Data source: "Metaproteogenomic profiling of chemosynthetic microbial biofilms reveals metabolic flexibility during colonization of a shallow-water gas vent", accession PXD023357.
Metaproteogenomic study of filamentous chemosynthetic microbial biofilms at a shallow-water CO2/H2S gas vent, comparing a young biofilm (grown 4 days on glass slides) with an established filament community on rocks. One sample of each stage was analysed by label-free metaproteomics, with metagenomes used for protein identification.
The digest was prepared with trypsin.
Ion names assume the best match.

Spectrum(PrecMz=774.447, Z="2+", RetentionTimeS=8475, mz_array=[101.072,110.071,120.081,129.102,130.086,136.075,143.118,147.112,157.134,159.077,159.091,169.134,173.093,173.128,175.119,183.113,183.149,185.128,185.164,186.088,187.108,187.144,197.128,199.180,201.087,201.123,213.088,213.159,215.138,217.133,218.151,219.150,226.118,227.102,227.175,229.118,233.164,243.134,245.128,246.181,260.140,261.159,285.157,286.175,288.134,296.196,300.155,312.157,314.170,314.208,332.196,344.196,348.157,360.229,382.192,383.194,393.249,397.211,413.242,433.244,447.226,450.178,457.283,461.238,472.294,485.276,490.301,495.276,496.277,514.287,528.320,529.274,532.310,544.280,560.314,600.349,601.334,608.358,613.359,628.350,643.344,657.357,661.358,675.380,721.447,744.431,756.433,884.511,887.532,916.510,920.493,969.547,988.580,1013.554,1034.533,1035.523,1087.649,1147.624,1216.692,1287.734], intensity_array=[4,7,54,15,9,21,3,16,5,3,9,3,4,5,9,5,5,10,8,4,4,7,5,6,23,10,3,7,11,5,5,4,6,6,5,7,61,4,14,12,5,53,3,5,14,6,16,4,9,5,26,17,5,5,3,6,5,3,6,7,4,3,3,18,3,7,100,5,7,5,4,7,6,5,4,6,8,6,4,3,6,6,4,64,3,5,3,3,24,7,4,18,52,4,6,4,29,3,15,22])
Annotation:
| m/z | ion |
|---|---|
| 147.11 | y_1+ |
| 246.18 | y_2+ |
| 393.25 | y_3+ |
| 490.30 | y_4+ |
| 675.38 | y_6+ |
| 887.53 | y_8+ |
| 988.58 | y_9+ |
| 1287.73 | y_12+ |
| 261.16 | b_2+ |
| 447.23 | b_4+ |
| 661.36 | b_6+ |
| 129.10 | y_1-H2O+ |
| 130.09 | y_1-NH3+ |
| 472.29 | y_4-H2O+ |
| 601.33 | y_5-NH3+ |
| 643.34 | b_6-H2O+ |
| 756.43 | b_7-H2O+ |
| 233.16 | a_2+ |
| 185.16 | int(LV-CO) |
| 186.09 | int(GQ) |
| 187.14 | int(IT-CO) |
| 197.13 | int(IT-H2O) |
| 213.16 | int(LV) |
| 215.14 | int(IT) |
| 217.13 | int(PF-CO) |
| 226.12 | int(QP) |
| 243.13 | int(EI) |
| 245.13 | int(PF) |
| 285.16 | int(VGQ) |
| 296.20 | int(TLV-H2O) |
| 300.16 | int(LGE) |
| 314.21 | int(TLV) |
| 344.20 | int(PFV) |
| 413.24 | int(LGEI) |
| 101.07 | Q immonium |
| 120.08 | F immonium |
Best candidate: FLGEITLVGQPFVK [firm]
Elemental formula: C75H118N16O19 | Intensity explained: 58%